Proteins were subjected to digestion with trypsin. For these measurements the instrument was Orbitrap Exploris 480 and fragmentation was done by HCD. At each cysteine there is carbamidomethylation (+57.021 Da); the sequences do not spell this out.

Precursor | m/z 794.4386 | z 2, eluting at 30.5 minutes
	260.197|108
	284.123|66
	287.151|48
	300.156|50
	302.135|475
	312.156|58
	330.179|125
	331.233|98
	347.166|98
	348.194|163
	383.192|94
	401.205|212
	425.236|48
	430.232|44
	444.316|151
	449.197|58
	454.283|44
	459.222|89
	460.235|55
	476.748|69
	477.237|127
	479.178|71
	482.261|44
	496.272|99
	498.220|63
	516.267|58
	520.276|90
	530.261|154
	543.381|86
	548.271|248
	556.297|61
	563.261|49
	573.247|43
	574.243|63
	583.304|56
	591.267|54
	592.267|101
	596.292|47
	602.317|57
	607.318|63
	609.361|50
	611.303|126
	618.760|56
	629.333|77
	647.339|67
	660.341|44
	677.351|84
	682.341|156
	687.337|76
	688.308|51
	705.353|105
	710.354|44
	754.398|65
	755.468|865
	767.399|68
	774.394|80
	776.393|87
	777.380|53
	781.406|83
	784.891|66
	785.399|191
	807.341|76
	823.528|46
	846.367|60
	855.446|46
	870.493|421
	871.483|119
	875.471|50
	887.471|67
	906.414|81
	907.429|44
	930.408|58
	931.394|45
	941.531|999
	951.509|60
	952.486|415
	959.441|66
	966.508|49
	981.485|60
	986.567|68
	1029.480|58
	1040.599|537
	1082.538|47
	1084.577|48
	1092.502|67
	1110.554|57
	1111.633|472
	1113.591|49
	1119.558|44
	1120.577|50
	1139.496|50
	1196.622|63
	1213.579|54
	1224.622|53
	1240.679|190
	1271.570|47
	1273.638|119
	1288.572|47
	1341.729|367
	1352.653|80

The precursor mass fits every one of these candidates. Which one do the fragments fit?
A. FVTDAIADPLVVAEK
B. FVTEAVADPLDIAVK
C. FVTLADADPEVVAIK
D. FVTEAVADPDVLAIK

The answer is D. Matching b and y ions: 7 for A, 11 for B, 9 for C and 15 for D.

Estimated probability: 99%
Explained peaks:
  260.197 y2
  284.123 int ADP
  300.156 int EAV
  302.135 int TEA
  312.156 int PDV
  330.179 b3-H2O
  331.233 y3
  348.194 b3
  383.192 int VADP
  401.205 int VTEA
  425.236 int PDVL
  444.316 y4
  459.222 b4-H2O
  477.237 b4
  520.276 a5
  530.261 b5-H2O
  543.381 y5
  548.271 b5
  609.361 int PDVLAI
  629.333 b6-H2O
  647.339 b6
  755.468 y7
  870.493 y8
  941.531 y9
  1040.599 y10
  1111.633 y11
  1240.679 y12
  1341.729 y13